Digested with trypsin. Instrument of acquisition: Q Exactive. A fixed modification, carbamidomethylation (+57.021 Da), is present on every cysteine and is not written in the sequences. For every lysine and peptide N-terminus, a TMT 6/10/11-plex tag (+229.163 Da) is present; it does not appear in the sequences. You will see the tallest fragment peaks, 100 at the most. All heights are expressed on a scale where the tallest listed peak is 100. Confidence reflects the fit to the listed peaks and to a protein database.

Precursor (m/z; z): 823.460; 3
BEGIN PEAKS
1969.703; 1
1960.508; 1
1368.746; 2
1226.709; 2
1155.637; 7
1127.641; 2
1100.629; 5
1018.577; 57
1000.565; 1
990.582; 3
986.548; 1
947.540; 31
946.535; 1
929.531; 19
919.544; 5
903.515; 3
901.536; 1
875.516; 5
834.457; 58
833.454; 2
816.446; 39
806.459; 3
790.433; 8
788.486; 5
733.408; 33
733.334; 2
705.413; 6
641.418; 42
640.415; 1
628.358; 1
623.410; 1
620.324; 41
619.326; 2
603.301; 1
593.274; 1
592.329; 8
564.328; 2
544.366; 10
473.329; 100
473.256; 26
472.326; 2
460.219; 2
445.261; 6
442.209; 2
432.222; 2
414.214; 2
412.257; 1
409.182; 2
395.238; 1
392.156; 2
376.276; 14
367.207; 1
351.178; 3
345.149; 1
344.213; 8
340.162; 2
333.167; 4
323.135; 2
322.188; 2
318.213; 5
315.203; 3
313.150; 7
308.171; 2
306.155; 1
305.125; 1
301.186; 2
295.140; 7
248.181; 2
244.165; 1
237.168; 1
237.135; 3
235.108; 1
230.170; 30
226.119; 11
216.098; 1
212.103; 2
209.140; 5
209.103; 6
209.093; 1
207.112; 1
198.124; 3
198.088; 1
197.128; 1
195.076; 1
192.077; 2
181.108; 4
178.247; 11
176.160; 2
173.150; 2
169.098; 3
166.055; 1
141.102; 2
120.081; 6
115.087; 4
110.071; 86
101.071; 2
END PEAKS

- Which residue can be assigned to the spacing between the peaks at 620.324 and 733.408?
  The residue mass of leucine or isoleucine (L/I) is 113.084, which matches the gap of 113.084.

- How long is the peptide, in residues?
  The peptide is 18 residues long.

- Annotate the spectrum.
  376.276  y1 +K
473.329  y2 +P
237.168  y2(2+)
544.366  y3 +A
641.418  y4 +P
788.486  y5 +F
875.516  y6 +S
1100.629  y8 +PQ
344.213  b1 +N
473.256  b2 +E
620.324  b3 +F
733.408  b4 +I
834.457  b5 +T
947.540  b6 +L
1018.577  b7 +A
1155.637  b8 +H
1368.746  b10 +VN
623.410  y4-H2O
986.548  y7-NH3
603.301  b3-NH3
816.446  b5-H2O
929.531  b6-H2O
1000.565  b7-H2O
445.261  a2
592.329  a3
705.413  a4
806.459  a5
919.544  a6
990.582  a7
1127.641  a8
141.102  int(PA-CO)
169.098  int(PA)
181.108  int(AH-CO)
198.088  int(QS-H2O)
198.124  int(PQ-CO)
207.112  int(SF-CO)
209.103  int(AH)
209.140  int(HV-CO)
212.103  int(NP)
216.098  int(QS)
226.119  int(PQ)
235.108  int(SF)
237.135  int(HV)
295.140  int(PQS-H2O)
308.171  int(AHV)
313.150  int(PQS)
322.188  int(LAH)
340.162  int(NPQ)
351.178  int(HVN)
460.219  int(PQSF)
101.071  imm(Q)
110.071  imm(H)
120.081  imm(F)
230.170  intact tag

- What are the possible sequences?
  NEFITLAHVNPQSFPAPK
Confidence: very high
Next best: none

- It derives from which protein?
  Poly(A) polymerase alpha (PAPOLA, P51003), residues 408 to 425; it is shared, with other genes numbering 1.

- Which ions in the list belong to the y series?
  y1, y2, y3, y4, y5, y6 and y8.